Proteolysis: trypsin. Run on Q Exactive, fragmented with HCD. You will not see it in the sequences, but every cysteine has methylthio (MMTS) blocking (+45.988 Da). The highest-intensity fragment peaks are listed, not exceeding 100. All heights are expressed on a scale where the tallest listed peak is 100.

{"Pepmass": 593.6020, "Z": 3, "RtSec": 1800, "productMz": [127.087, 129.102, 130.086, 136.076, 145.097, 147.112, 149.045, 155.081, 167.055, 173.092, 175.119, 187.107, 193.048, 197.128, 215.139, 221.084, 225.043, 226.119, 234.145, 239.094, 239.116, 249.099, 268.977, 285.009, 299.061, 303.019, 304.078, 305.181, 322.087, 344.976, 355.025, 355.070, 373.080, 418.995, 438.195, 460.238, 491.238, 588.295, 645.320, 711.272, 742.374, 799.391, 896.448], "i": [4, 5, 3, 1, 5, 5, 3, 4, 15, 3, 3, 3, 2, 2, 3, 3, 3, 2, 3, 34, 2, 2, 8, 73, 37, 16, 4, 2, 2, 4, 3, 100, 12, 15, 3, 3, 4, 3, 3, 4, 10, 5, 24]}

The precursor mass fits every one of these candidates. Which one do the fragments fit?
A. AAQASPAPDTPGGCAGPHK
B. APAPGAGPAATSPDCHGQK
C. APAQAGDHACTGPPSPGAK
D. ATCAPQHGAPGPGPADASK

Answer: D, ATCAPQHGAPGPGPADASK. Match counts for b and y ions: 1 for A, 1 for B, 1 for C and 11 for D.

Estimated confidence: very high, 99%
Peak annotations:
896.448	y10+
742.374	y8+
145.097	a2+
129.102	y1-H2O+
147.112	y1+
799.391	y9+
304.078	b3-H2O+
155.081	b2-H2O+
491.238	y5+
173.092	b2+
588.295	y6+
645.320	y7+
130.086	y1-NH3+
234.145	y2+
322.087	b3+
305.181	y3+